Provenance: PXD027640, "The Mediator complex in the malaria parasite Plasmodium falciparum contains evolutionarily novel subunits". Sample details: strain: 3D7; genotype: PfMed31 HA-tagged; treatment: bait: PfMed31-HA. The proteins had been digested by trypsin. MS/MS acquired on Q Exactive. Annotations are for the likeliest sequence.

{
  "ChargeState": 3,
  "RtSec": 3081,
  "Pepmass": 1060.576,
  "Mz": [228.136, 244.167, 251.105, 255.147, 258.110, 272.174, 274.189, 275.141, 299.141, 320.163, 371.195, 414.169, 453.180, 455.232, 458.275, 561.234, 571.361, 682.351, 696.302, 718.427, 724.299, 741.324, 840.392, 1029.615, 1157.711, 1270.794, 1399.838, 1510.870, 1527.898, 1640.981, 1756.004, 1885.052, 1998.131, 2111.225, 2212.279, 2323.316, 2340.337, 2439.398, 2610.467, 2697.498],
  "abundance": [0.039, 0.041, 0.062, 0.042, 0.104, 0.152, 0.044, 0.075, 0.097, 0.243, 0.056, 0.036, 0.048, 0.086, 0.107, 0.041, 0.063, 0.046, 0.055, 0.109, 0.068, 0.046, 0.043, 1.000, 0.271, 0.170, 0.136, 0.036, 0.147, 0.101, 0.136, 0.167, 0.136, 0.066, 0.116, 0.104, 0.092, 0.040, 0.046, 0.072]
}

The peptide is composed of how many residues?
Number of residues: 28.

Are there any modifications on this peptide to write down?
No, none to report.

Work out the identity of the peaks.
y2 272.174 | y4 458.275 | y5 571.361 | y6 718.427 | y9 1029.615 | y10 1157.711 | y11 1270.794 | y12 1399.838 | y13 1527.898 | y14 1640.981 | y15 1756.004 | y16 1885.052 | y17 1998.131 | y18 2111.225 | y19 2212.279 | y20 2340.337 | y21 2439.398 | y23 2610.467 | y24 2697.498 | b3 320.163 | b7 741.324 | b8 840.392 | y2-NH3 255.147 | y13-NH3 1510.870 | y20-NH3 2323.316 | b7-NH3 724.299 | int. VQ 228.136 | int. YS 251.105 | int. QE 258.110 | int. IQE 371.195 | int. YYS 414.169

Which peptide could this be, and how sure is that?
VGYYSGNVQTLLEDIQELKPTLFISVPR (firm, 99%)

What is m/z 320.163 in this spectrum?
m/z: 320.163 | Ion: b3 | Description: the first 3 residues (VGY), charge 1+

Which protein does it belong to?
Long-chain-fatty-acid--CoA ligase (PF3D7_0525100, Q8I3L4), residues 311 to 338.

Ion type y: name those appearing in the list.
y2, y4, y5, y6, y9, y10, y11, y12, y13, y14, y15, y16, y17, y18, y19, y20, y21, y23 and y24.